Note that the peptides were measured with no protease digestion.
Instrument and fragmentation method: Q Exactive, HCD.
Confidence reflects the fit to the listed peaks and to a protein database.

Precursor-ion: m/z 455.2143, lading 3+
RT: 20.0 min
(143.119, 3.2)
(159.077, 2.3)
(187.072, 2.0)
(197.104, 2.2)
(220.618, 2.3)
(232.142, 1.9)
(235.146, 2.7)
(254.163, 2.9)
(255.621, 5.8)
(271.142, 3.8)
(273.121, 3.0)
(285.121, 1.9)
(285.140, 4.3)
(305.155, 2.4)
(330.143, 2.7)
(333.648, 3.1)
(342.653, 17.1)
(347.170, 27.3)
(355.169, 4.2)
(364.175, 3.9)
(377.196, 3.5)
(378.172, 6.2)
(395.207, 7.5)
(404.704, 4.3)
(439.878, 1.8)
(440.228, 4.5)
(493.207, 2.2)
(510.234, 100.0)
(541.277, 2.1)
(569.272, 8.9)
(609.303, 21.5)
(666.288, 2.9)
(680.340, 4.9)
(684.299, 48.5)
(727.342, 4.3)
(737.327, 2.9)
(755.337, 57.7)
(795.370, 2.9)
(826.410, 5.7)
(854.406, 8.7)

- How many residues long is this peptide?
  12 residues long.

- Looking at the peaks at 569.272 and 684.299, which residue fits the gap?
  gap=115.027; residue=aspartate (D); residue mass=115.027

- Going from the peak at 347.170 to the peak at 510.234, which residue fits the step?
  The gap comes to 163.064. The residue that fits is tyrosine (Y), residue mass 163.063.

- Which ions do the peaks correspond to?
  y4 510.234, b7 755.337, b6 684.299, y3 347.170, y5 609.303, b6^2 342.653, b5 569.272, b8 854.406, b7^2 378.172, y4^2 255.621, a8 826.410, y6 680.340, b4 440.228, a7 727.342, b5^2 285.140, YGR internal 377.196, b6-H2O^2 333.648, y2-NH3 273.121, b2 254.163, y7 795.370, b7-H2O 737.327, b6-H2O 666.288, y3-NH3 330.143, y5^2 305.155, DA-CO internal 159.077, b4^2 220.618, y4-NH3 493.207, a5 541.277, DA internal 187.072

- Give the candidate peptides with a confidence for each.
  1. PRDAEDAVYGRD [99%]

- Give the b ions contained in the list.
  b2, b4, b5, b6, b7 and b8.

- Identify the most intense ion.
  m/z 510.234 is due to y4, that is, the last 4 residues (YGRD), charge 1+.

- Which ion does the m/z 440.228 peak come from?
  For m/z 440.228, the assignment is b4: the first 4 residues (PRDA), charge 1+.

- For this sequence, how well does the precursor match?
  m/z calculated: 455.2127. Resulting error: +3.4 ppm.